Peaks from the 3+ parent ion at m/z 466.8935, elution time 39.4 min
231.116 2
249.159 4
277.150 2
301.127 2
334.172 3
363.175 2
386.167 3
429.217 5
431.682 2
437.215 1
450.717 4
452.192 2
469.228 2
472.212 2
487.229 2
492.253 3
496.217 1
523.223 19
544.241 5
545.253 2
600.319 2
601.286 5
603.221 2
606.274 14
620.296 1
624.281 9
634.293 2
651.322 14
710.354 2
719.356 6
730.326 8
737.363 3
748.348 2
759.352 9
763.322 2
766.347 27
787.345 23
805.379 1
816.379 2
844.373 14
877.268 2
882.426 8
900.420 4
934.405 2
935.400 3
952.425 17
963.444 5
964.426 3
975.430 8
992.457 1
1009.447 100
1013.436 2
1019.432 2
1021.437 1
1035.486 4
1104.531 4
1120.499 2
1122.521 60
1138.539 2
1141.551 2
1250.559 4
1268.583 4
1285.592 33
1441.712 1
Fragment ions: 249.159 a2 | 277.150 b2 | 301.127 HY internal | 334.172 YIG internal | 386.167 y3 | 429.217 KHY internal | 472.212 IGWD internal | 487.229 GWDK internal | 496.217 y8-H2O++ | 523.223 y4 | 544.241 DKHY internal | 545.253 DKHY internal isotope | 634.293 y5-NH3 | 651.322 y5 | 748.348 b6 | 766.347 y6 | 934.405 y7-H2O | 935.400 y7-NH3 | 952.425 y7 | 1009.447 y8 | 1104.531 y9-H2O | 1122.521 y9 | 1268.583 y10-NH3 | 1285.592 y10
Best match: LYIGWDKHYGF
P(correct): 0.99
Mods: none
Calculated monoisotopic mass: 1397.6768 Da
Matched intensity: 65%
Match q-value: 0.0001
From protein: Proteasome subunit alpha type-4 (PSMA4, P25789)
Neutral mass: 1397.659 Da
Order not fixed by the main ion series: Y9-F11

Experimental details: The origin of the sample is Homo sapiens. The study maps the HLA class I immunopeptidome of mesothelioma to find candidate vaccine antigens such as cancer-testis antigens, endogenous retrovirus peptides and modified peptides. This deposit holds four pleural effusion cell samples, one per patient with epithelioid mesothelioma, each analysed once; there is no control group. Experimental condition: material: pleural effusion cells; clinical group: epithelioid malignant pleural mesothelioma; extract: HLA class I peptides (W6/32 immunoprecipitation). Keep in mind that nobody digested this sample with a protease before measuring it. Acquired on Bruker Daltonics timsTOF series.